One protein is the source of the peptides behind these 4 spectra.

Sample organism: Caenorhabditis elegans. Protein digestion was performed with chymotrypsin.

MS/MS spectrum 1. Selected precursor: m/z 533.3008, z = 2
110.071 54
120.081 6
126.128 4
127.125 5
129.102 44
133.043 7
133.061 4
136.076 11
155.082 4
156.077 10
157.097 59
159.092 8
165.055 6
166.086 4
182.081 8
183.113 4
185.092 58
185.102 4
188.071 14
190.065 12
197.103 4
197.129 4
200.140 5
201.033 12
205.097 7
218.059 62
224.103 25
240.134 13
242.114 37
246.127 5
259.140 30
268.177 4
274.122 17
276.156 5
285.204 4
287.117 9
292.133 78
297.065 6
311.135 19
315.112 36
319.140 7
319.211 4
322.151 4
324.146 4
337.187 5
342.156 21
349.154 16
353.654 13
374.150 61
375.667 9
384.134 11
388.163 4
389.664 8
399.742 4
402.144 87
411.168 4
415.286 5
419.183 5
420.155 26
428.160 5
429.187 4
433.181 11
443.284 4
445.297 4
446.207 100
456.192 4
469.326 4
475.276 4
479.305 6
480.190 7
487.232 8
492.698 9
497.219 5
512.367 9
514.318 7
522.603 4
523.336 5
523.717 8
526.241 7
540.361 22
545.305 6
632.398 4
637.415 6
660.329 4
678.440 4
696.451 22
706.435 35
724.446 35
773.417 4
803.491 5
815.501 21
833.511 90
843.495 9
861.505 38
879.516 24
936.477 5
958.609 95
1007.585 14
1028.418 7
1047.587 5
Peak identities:
y_1 205.097
y_2 342.156
y_3 429.187
y_4 526.241
b_2 285.204
b_4 469.326
b_5 540.361
b_6 637.415
b_6(2+) 319.211
b_7 724.446
b_8 861.505
y_2-H2O 324.146
b_2-NH3 268.177
b_5-NH3 523.336
b_7-H2O 706.435
b_8-H2O 843.495
a_5 512.367
a_7 696.451
a_8 833.511
imm(H) 110.071
imm(W) 159.092
Candidate sequences:
  KRLAAPSHW, firm, 99%

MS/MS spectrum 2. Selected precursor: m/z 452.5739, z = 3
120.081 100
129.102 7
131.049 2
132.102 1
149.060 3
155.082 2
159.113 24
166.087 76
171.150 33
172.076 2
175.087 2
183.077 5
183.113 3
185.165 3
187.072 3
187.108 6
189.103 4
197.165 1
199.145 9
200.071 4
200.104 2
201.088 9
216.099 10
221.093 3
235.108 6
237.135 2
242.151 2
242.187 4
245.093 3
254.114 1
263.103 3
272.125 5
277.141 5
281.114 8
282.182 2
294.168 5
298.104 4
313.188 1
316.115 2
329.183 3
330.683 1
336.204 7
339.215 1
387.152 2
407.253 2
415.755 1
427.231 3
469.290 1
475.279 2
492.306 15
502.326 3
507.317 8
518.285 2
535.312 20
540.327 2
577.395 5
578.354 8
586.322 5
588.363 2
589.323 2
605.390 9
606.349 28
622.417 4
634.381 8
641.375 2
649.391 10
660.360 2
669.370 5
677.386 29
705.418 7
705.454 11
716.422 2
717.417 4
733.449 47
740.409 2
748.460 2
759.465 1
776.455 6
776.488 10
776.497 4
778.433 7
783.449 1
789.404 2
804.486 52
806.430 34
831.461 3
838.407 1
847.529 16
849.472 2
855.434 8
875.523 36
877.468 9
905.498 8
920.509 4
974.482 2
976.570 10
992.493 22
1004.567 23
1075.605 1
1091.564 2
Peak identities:
y_1 166.087
y_2 281.114
b_2 199.145
b_3 336.204
b_4 492.306
b_5 605.390
b_6 733.449
b_7 804.486
b_8 875.523
b_9 1004.567
b_10 1075.605
y_2-H2O 263.103
b_4-NH3 475.279
b_5-NH3 588.363
b_6-NH3 716.422
a_2 171.150
a_5 577.395
a_6 705.454
a_7 776.488
a_8 847.529
a_9 976.570
internal-AE-H2O 183.077
internal-AD 187.072
internal-QA 200.104
internal-AE 201.088
internal-VH 237.135
internal-IQ 242.151
internal-AAE-H2O 254.114
internal-AAE 272.125
internal-HR 294.168
internal-EAD-H2O 298.104
internal-IQA 313.188
internal-EAD 316.115
internal-AEAD 387.152
internal-HRI 407.253
internal-RIQA 469.290
internal-HRIQ 535.312
imm(F) 120.081
Candidate sequences:
  VVHRIQAAEADF, firm, 99%

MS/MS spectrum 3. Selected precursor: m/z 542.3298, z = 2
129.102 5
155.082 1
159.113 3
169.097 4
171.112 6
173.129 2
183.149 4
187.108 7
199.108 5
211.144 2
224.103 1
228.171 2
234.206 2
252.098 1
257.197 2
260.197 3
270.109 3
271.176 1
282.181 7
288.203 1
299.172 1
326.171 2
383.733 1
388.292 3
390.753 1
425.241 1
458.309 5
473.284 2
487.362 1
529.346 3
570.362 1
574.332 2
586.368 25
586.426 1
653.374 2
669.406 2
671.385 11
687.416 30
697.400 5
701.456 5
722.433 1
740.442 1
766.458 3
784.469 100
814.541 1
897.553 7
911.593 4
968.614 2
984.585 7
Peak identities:
y_2 288.203
y_4 458.309
y_5 529.346
y_6 586.368
y_7 687.416
y_8 784.469
y_9 897.553
y_10 984.585
b_2 187.108
y_2-NH3 271.176
y_7-H2O 669.406
y_8-H2O 766.458
y_8-H2O(2+) 383.733
b_2-H2O 169.097
b_3-H2O 282.181
a_2 159.113
internal-GI 171.112
internal-LP-CO 183.149
internal-PT 199.108
internal-LP 211.144
internal-GAGI 299.172
Candidate sequences:
  VSLPTGAGIRL, firm, 99%

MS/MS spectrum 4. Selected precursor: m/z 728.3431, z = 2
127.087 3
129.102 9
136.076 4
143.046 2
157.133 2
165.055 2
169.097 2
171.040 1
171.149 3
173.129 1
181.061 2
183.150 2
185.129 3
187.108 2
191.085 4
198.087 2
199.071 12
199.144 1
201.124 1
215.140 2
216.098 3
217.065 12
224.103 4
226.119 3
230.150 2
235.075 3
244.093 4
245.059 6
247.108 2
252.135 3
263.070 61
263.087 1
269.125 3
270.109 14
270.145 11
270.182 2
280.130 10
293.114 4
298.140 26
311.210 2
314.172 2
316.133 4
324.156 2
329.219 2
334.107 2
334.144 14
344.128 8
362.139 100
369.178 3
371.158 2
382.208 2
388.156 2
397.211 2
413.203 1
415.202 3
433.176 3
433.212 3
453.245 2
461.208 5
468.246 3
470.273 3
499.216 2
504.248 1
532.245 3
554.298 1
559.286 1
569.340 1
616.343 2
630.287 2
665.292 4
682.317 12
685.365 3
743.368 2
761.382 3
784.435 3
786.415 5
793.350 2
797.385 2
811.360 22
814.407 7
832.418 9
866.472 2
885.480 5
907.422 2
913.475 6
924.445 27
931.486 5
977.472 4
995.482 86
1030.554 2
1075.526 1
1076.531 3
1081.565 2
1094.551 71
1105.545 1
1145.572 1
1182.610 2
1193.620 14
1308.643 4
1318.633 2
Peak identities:
y_5 682.317
y_6 811.360
y_7 924.445
y_8 995.482
y_9 1094.551
y_10 1193.620
y_11 1308.643
b_2 263.070
b_3 362.139
b_4 461.208
b_5 532.245
b_10 1145.572
y_2-H2O 293.114
y_5-NH3 665.292
y_6-H2O 793.350
y_7-NH3 907.422
y_8-H2O 977.472
y_9-H2O 1076.531
b_2-CH4SO 199.071
b_2-H2O 245.059
b_3-CH4SO 298.140
b_3-H2O 344.128
b_4-CH4SO 397.211
b_5-CH4SO 468.246
b_8-CH4SO 866.472
b_10-CH4SO 1081.565
a_2 235.075
a_3 334.144
a_4 433.212
a_5 504.248
internal-AI-CO 157.133
internal-VV-CO 171.149
internal-AI 185.129
internal-TN-H2O 198.087
internal-VV 199.144
internal-TN 216.098
internal-NE 244.093
internal-VVA 270.182
internal-DVV 314.172
internal-AIER 470.273
imm(Y) 136.076
Candidate sequences:
  M[Oxidation]DVVAIERTNEY, firm, 99%

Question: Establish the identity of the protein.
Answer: Small ribosomal subunit protein eS4 (rps-4, Q9N3X2).

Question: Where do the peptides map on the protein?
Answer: KRLAAPSHW (9-17), MDVVAIERTNEY (86-97), VVHRIQAAEADF (109-120), VSLPTGAGIRL (235-245).

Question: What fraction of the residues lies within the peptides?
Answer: 44 out of 259 residues (17%).